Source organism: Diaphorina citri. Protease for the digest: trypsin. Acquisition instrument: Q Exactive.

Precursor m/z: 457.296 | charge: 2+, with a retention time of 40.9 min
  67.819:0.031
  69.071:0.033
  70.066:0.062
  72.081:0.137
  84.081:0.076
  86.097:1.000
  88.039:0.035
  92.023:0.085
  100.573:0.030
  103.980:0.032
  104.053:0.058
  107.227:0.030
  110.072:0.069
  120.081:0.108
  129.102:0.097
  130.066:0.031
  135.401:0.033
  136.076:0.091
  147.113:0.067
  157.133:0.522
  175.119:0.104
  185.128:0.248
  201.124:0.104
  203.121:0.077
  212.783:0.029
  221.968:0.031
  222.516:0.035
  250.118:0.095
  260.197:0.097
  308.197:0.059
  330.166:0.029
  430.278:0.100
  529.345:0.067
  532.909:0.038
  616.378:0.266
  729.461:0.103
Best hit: AIISVLAAR - 99%
PTMs: none
Elemental formula: C41H76N12O11
Bonds covered: 5 of 8
Protein: Annexin (LOC103505969, A0A3Q0IL23)
Position in protein: 39-47
Protein's organism: Diaphorina citri
Precursor neutral mass: 912.577 Da
What each peak is: 72.081 [immonium V], 86.097 [immonium L/I], 157.133 [a2], 175.119 [y1], 185.128 [b2], 201.124 [int(IS)], 430.278 [y4], 529.345 [y5], 616.378 [y6], 729.461 [y7]